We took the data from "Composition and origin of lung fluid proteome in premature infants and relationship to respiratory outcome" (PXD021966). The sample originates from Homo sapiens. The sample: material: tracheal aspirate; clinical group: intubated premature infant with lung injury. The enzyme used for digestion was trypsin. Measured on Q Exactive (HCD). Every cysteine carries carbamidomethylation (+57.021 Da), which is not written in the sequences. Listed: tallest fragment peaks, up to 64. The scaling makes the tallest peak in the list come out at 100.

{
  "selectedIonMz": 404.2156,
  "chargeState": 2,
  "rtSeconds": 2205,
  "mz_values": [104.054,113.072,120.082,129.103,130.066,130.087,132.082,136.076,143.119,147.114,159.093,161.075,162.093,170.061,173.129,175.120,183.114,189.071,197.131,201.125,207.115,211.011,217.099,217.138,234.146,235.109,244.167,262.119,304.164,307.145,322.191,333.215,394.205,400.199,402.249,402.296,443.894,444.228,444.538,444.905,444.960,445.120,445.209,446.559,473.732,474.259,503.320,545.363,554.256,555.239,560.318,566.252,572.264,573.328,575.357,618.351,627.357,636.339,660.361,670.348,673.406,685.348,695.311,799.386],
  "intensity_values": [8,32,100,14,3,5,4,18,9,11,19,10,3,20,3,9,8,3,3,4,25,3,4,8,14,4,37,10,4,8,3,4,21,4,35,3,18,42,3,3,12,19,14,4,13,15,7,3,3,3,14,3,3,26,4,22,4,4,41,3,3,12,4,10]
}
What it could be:
* FSVTEPK, 98%
Theoretical neutral mass: 806.4174 Da | Error: -1.0 ppm | Share of listed intensity explained: 36% | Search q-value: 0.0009 | Protein match: FRAS1-related extracellular matrix protein 2 (FREM2, Q5SZK8) | Residues: 2258-2264 | Organism: Homo sapiens | Residues whose order the peaks leave open: T4-E5
Peaks accounted for:
120.082 immonium F
129.103 y1-H2O
130.087 y1-NH3
147.114 y1
207.115 a2
217.099 b2-H2O
235.109 b2
244.167 y2
474.259 y4
573.328 y5
660.361 y6